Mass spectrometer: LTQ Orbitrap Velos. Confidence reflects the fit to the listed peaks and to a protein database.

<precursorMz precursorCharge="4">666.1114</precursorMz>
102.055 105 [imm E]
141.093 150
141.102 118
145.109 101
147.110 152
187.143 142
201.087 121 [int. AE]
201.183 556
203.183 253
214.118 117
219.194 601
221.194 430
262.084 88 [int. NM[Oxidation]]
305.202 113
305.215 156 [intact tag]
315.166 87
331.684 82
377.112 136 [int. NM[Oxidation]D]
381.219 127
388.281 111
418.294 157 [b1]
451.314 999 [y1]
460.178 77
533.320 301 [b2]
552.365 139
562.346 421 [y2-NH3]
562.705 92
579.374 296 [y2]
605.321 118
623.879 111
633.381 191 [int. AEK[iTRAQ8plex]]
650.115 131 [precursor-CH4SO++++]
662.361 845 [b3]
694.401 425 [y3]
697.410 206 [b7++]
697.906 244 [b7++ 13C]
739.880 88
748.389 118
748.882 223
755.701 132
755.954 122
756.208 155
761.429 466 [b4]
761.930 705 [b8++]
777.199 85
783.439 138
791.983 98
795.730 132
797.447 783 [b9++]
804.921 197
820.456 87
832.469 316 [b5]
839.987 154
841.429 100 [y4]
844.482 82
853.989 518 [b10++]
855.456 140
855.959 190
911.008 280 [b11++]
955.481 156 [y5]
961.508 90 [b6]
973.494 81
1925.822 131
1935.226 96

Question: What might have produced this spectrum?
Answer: [iTRAQ8plex]-LDEVAEK[iTRAQ8plex]EAINM[Oxidation]DQK[iTRAQ8plex] - confident, 99%

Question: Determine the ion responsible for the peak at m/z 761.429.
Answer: m/z 761.429 is labelled b4, which refers to the first 4 residues (LDEV), charge 1+.

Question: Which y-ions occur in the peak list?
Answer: y1, y2, y3, y4 and y5.

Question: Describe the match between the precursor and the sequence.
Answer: -11.0 ppm, based on a calculated m/z of 666.1188.

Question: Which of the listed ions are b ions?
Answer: b1, b2, b3, b4, b5, b6, b7, b8, b9, b10 and b11.